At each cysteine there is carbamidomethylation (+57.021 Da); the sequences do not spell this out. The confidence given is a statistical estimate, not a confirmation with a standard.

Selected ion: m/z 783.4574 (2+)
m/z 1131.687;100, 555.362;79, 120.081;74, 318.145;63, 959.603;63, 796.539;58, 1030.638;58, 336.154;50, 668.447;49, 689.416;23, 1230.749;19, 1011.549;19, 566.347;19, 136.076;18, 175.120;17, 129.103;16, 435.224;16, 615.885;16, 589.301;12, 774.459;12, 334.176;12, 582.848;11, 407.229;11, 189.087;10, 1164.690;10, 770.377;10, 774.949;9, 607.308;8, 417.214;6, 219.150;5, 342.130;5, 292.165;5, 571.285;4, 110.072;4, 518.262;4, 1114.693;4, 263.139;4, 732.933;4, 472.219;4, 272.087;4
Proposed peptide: TSFVTAYKLPGILR
Estimated confidence: high, 99%
Calculated mass: 1564.8977 Da
Source protein: Dedicator of cytokinesis protein 2 (DOCK2, Q92608)
Neutral mass: 1564.900 Da
Ion assignments: y1 +R at 175.12, y5 at 555.36, y6 +L at 668.45, y7 +K at 796.54, y8 +Y at 959.60, y9 +A at 1030.64, y10 +T at 1131.69, y10++ at 566.35, y11 +V at 1230.75, y11++ at 615.89, y12++ +F at 689.42, y13++ +S at 732.93, b2 +TS at 189.09, b3 +F at 336.15, b4 +V at 435.22, b6 +TA at 607.31, b7 +Y at 770.38, b9 +KL at 1011.55, b3-H2O at 318.15, b4-H2O at 417.21, b5-H2O at 518.26, b6-H2O at 589.30, a4 at 407.23, prec-H2O++ at 774.46, prec-NH3++ at 774.95, internal YK at 292.17, internal SFV at 334.18, imm F at 120.08, imm Y at 136.08

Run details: Sample from Homo sapiens. The digest was prepared with trypsin. Frag. method: HCD.